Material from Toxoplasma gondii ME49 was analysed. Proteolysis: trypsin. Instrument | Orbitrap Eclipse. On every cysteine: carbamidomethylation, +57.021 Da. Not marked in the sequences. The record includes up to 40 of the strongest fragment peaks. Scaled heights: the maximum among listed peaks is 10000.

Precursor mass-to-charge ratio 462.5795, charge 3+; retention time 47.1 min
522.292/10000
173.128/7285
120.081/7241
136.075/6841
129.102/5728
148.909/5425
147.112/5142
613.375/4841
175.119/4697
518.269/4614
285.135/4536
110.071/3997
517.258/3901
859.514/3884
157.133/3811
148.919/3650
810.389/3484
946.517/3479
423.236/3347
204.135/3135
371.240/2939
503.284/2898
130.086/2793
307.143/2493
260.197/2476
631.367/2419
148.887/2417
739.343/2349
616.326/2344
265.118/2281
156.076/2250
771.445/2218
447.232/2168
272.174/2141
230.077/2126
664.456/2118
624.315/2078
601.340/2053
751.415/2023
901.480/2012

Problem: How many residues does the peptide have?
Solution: Number of residues: 12.

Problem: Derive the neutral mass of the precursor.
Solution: The m/z less the proton mass (1.00728), all multiplied by 3, is 1384.717 Da.

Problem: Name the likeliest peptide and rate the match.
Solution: NDIPSDLKNEIK
Reliability: 99%

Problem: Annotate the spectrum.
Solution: 147.112 -> y(1) | 260.197 -> y(2) | 503.284 -> y(4) | 631.367 -> y(5) | 946.517 -> y(8) | 522.292 -> y(9)^2 | 230.077 -> b(2) | 129.102 -> y(1)-18 | 130.086 -> y(1)-17 | 613.375 -> y(5)-18

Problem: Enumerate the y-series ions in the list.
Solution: y1, y2, y4, y5, y8 and y9.

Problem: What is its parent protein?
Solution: Pyruvate phosphate dikinase, pep/pyruvate binding domain-containing protein (TGME49_290960, S8EX81), residues 351 to 362.

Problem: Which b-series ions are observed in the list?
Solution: b2.